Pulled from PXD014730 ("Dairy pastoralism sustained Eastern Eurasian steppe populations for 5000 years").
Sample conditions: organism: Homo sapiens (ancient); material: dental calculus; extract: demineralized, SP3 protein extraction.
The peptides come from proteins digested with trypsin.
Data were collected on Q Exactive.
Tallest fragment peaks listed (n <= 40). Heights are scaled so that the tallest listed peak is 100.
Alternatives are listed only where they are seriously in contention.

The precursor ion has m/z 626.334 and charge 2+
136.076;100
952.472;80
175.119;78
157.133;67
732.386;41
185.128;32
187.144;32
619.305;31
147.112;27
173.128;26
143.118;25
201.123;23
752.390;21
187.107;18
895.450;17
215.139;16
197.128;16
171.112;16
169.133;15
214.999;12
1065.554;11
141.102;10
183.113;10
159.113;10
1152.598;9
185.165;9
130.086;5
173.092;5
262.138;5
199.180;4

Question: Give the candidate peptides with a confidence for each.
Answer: VSLGYLSEVER, probability 0.99

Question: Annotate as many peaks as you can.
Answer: y1 at 175.119, y5 at 619.305, y6 at 732.386, y7 at 895.450, y8 at 952.472, y9 at 1065.554, y10 at 1152.598, b2 at 187.107, a2 at 159.113, int LG-CO at 143.118, int LG at 171.112, int SL-CO at 173.128, int SL-H2O at 183.113, int SL at 201.123, imm Y at 136.076

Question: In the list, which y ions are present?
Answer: y1, y5, y6, y7, y8, y9 and y10.

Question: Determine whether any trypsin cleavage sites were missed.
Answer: Missed cleavages: none.

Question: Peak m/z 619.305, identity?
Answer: m/z 619.305 = y5; the last 5 residues (SEVER), charge 1+.

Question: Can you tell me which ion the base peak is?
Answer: The peak at m/z 136.076 comes from imm Y, that is, the immonium ion of tyrosine.